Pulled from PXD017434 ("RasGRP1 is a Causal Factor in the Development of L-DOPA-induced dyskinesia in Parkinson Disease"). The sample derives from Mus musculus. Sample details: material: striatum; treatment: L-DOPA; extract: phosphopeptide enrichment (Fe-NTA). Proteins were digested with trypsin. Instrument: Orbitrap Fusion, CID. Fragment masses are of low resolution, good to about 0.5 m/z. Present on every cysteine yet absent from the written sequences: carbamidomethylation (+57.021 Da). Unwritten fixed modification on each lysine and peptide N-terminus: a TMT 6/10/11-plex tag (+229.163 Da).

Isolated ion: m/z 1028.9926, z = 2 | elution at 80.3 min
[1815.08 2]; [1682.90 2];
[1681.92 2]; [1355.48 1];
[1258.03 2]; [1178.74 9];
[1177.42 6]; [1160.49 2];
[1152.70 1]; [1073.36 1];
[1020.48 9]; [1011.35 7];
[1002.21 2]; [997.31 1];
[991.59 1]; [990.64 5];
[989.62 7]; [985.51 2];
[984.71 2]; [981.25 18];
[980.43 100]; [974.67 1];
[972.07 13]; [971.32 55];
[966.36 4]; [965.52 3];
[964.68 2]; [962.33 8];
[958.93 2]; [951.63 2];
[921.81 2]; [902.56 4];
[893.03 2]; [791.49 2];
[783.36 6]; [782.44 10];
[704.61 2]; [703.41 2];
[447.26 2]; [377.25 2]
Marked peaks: y2 +AK 447.26; y5 +PTH 782.44; b1 +F 377.25; b3 +YY 703.41; b9-H3PO4 1177.42; precursor-H3PO4++ 980.43; y5 isotope 783.36
Possible sequences: {"FYYSSGSSS[+79.9663]PTHAK": "50%", "FYYSS[+79.9663]GSSSPTHAK": "10%", "FYYS[+79.9663]SGSSSPTHAK": "10%", "FYYSSGSS[+79.9663]SPTHAK": "5%", "other": "25%"}
Same sequence; the site is what is uncertain.
Observed mass: 2055.971 Da